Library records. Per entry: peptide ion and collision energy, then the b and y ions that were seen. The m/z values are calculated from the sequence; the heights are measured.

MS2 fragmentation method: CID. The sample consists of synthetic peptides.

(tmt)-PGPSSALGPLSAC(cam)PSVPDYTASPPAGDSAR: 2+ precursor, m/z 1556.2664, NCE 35
505.24 1 y5
568.33 4 b4
576.27 1 y6
655.36 11 b5
673.33 5 y7
726.40 24 b6
752.36 3 y15++
770.38 32 y8
839.48 31 b7
857.41 11 y9
896.50 24 b8
928.45 7 y10
993.56 2 b9
1029.50 8 y11
1106.64 17 b10
1192.56 100 y12
1193.67 55 b11
1264.71 21 b12
1307.59 3 y13
1404.64 96 y14
1424.74 40 b13
1503.71 7 y15
1521.79 1 b14
1590.74 7 y16
1608.83 15 b15
1687.79 35 y17
1707.89 48 b16
1847.82 13 y18
1918.86 11 y19
1919.97 45 b18

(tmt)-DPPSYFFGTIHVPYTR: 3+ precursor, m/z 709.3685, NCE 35
276.17 1 y2
345.20 22 b1
386.71 15 y6++
439.23 2 y3
442.25 5 b2
443.25 6 y7++
493.77 8 y8++
522.29 13 y9++
536.28 100 y4
539.30 4 b3
595.82 16 y10++
626.33 9 b4
635.35 44 y5
669.35 20 y11++
746.38 74 b11++
750.89 2 y12++
772.41 71 y6
789.40 32 b5
794.40 1 y13++
795.91 66 b12++
842.93 4 y14++
844.44 7 b13++
885.49 14 y7
891.45 41 y15++
925.97 8 b14++
936.47 32 b6
976.49 29 b15++
986.54 18 y8
1043.56 14 y9
1083.53 7 b7
1140.56 4 b8
1190.63 6 y10
1241.60 5 b9
1337.70 2 y11
1354.69 9 b10

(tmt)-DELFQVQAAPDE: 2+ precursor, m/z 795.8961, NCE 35
345.20 21 b1
360.14 57 y3
431.18 15 y4
474.24 15 b2
502.21 4 y5
587.32 11 b3
630.27 96 y6
729.34 4 y7
734.39 6 b4
857.40 4 y8
862.45 6 b5
961.52 19 b6
1004.47 9 y9
1089.58 13 b7
1117.55 4 y10
1160.61 26 b8
1231.65 100 b9
1246.59 6 y11

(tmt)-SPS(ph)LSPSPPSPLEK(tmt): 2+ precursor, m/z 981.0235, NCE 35
317.20 13 b1
376.28 60 y1
414.26 7 b2
498.80 9 y7++
505.32 12 y2
542.32 5 y8++
581.25 6 b3
590.84 9 y9++
618.40 8 y3
634.36 16 y10++
690.90 5 y11++
694.34 13 b4
715.46 36 y4
774.40 28 y12++
781.37 36 b5
802.49 14 y5
822.93 15 y13++
878.42 49 b6
899.54 70 y6
965.45 29 b7
996.59 92 y7
1062.51 7 b8
1083.62 20 y8
1159.56 6 b9
1180.68 100 y9
1246.59 6 b10
1267.71 35 y10
1343.64 4 b11
1380.79 18 y11
1456.73 6 b12
1547.79 11 y12
1585.77 22 b13
1644.84 8 y13

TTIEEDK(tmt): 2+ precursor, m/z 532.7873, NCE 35
203.10 8 b2
316.19 6 b3
375.20 4 y4++
376.28 54 y1
431.74 100 y5++
445.23 29 b4
482.26 7 y6++
491.30 55 y2
574.27 20 b5
620.35 63 y3
689.30 16 b6
749.39 64 y4
862.47 22 y5

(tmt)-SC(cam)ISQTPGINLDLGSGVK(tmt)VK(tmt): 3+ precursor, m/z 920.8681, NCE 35
317.20 4 b1
376.28 21 y1
416.80 5 y3++
466.34 3 y4++
475.34 12 y2
477.23 15 b2
494.85 14 y5++
538.37 10 y6++
566.88 12 y7++
590.32 17 b3
623.42 100 y8++
677.35 15 b4
680.93 8 y9++
737.47 11 y10++
794.50 22 y11++
805.41 40 b5
832.60 30 y3
851.04 6 y12++
879.55 12 y13++
906.46 60 b6
928.07 46 y14++
931.67 7 y4
978.60 26 y15++
988.69 19 y5
1003.51 1 b7
1042.63 5 y16++
1060.53 10 b8
1075.72 15 y6
1086.14 28 y17++
1132.75 38 y7
1142.69 8 y18++
1143.63 33 b18++
1173.61 17 b9
1193.16 29 b19++
1222.70 7 y19++
1245.83 18 y8
1287.66 7 b10
1360.86 15 y9
1400.74 4 b11
1473.94 4 y10
1515.77 23 b12
1587.98 6 y11
1628.85 3 b13
1685.87 2 b14
1701.07 2 y12
1772.91 2 b15
1855.14 4 y14
1928.99 1 b17

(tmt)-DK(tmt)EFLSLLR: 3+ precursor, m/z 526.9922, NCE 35
175.12 24 y1
288.20 1 y2
345.20 24 b1
351.73 12 b2++
401.29 4 y3
416.25 43 b3++
488.32 10 y4
489.79 33 b4++
546.33 34 b5++
589.84 79 b6++
601.40 11 y5
617.89 73 y8++
646.39 100 b7++
702.93 82 b8++
748.47 18 y6
831.50 1 b3
877.51 4 y7
1091.65 1 b5
1291.77 1 b7

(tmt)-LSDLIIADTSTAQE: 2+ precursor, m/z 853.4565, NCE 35
276.12 4 y2
343.25 2 b1
347.16 4 y3
430.29 1 b2
448.20 3 y4
535.24 7 y5
545.31 4 b3
636.28 11 y6
658.40 5 b4
751.31 37 y7
771.48 37 b5
822.35 100 y8
884.57 41 b6
935.43 18 y9
955.60 57 b7
1048.52 4 y10
1070.63 12 b8
1161.60 3 y11
1171.68 12 b9
1258.71 13 b10
1276.63 1 y12
1359.76 9 b11
1430.79 21 b12
1558.85 1 b13

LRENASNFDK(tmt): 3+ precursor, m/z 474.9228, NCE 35
246.15 1 y2++
270.19 1 b2
292.66 1 b5++
319.69 51 y3++
336.18 6 b6++
376.28 85 y1
393.20 21 b7++
399.24 3 b3
420.23 10 y5++
455.75 21 y6++
466.73 60 b8++
491.30 100 y2
513.28 4 b4
524.25 47 b9++
577.29 3 y8++
584.32 12 b5
638.37 31 y3
655.34 3 y9++
671.35 13 b6
752.41 3 y4
785.39 19 b7